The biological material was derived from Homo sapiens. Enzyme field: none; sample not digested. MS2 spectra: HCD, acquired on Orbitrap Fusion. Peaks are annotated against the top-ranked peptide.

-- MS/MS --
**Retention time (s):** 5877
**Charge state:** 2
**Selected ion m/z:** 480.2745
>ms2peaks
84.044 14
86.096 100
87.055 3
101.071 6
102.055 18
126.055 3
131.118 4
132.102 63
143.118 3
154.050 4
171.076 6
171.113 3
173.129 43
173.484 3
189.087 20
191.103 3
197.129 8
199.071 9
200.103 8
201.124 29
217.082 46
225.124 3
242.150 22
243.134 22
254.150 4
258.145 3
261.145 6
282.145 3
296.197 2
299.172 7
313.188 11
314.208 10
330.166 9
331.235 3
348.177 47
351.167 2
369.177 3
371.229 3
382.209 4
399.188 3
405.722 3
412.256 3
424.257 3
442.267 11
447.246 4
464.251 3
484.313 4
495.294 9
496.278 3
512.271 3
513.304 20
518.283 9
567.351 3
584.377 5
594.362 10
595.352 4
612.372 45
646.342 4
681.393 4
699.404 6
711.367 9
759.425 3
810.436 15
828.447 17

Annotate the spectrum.
132.102 y1; 261.145 y2; 348.177 y3; 447.246 y4; 518.283 y5; 646.342 y6; 759.425 y7; 201.124 b2; 314.208 b3; 442.267 b4; 513.304 b5; 612.372 b6; 699.404 b7; 828.447 b8; 243.134 y2-H2O; 330.166 y3-H2O; 296.197 b3-H2O; 424.257 b4-H2O; 495.294 b5-H2O; 496.278 b5-NH3; 594.362 b6-H2O; 595.352 b6-NH3; 681.393 b7-H2O; 810.436 b8-H2O; 173.129 a2; 584.377 a6; 143.118 int(AV-CO); 171.113 int(AV); 189.087 int(SE-CO); 199.071 int(SE-H2O); 200.103 int(QA); 217.082 int(SE); 242.150 int(LQ); 258.145 int(AVS); 299.172 int(QAV); 313.188 int(LQA); 412.256 int(LQAV); 84.044 immonium E-H2O; 86.096 immonium L/I; 101.071 immonium Q; 102.055 immonium E

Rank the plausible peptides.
{"SLLQAVSEL": "very strong, 99%"}

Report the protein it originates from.
E3 ubiquitin-protein ligase RNF187 (RNF187, Q5TA31), residues 213 to 221.

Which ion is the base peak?
At m/z 86.096 the ion is immonium L/I, which denotes the immonium ion of leucine or isoleucine.

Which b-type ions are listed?
b2, b3, b4, b5, b6, b7 and b8.